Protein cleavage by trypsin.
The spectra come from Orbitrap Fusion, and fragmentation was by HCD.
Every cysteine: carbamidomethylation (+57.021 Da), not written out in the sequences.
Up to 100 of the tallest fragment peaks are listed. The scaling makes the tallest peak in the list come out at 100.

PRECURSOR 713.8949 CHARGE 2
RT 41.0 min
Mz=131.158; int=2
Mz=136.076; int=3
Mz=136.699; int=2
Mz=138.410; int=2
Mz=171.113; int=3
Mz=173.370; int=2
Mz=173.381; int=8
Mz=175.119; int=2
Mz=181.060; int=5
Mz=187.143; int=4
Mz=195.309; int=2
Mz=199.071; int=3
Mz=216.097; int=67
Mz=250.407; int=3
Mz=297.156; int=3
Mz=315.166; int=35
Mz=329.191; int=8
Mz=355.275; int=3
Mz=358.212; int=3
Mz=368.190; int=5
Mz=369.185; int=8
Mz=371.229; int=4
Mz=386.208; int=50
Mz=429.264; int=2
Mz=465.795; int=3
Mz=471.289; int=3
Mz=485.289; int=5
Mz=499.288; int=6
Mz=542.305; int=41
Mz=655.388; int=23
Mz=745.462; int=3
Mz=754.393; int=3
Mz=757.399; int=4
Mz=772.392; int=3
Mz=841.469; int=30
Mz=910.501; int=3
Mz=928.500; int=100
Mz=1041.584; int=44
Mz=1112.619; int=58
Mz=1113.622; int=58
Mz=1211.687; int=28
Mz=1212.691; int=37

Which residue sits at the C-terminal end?
Arginine, R.

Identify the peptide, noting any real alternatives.
  SQVAISWLGVGPGR | very high

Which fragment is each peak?
171.113 → internal VA
175.119 → y1+
199.071 → b2-NH3+
216.097 → b2+
297.156 → b3-H2O+
315.166 → b3+
329.191 → y3+
368.190 → b4-H2O+
369.185 → y4-NH3+
371.229 → internal VAIS
386.208 → b4+
471.289 → a5+
499.288 → b5+
542.305 → y6+
655.388 → y7+
754.393 → b7-H2O+
772.392 → b7+
841.469 → y8+
928.500 → y9+
1041.584 → b10+
1112.619 → y11+
1113.622 → y11+ isotope
1211.687 → y12+
1212.691 → y12+ isotope

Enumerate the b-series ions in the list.
b2, b3, b4, b5, b7 and b10.

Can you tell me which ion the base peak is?
Identity of m/z 928.500: y9+ - the last 9 residues (SWLGVGPGR), charge 1+.